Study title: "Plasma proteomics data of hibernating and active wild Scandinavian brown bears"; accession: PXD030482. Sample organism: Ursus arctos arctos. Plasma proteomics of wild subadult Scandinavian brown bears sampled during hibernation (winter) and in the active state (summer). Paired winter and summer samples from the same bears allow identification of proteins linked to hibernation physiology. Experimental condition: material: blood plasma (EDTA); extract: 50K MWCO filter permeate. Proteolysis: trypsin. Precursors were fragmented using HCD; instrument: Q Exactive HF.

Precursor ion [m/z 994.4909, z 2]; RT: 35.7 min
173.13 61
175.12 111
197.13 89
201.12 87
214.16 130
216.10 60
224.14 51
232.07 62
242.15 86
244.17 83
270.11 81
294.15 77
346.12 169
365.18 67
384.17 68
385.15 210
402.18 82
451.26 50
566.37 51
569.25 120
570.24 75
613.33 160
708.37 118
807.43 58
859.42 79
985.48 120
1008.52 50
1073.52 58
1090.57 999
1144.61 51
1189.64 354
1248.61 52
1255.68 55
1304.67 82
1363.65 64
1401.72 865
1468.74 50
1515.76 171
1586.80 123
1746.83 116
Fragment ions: 1090.57 y8; 1401.72 y11; 1189.64 y9; 385.15 b3-NH3; 1515.76 y12; 346.12 internal-C(cam)AN; 214.16 a2; 1586.80 y13; 985.48 prec-H2O^2; 569.25 b5-H2O; 708.37 y5; 1746.83 y14; 175.12 y1; 197.13 internal-VP; 242.15 b2; 402.18 b3; 1304.67 y10; 570.24 b5-NH3; 384.17 b3-H2O; 232.07 internal-C(cam)A; 807.43 y6; 224.14 b2-H2O; 451.26 y3
Possible identities:
1. QIC(cam)ANPDVPWVQEYIR 0.99
Modifications: carbamidomethylation on C3
Chemical formula: C89H134N24O26S
Theoretical neutral mass: 1986.9622 Da
Explained intensity: 78%
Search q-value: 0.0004
Protein match: Chemokine interleukin-8-like domain-containing protein (LOC123776927, A0A452QK33)
Precursor neutral mass: 1986.967 Da
Order not fixed by the main ion series: Q1-I2, P9-W10, Q12-E13, Y14-I15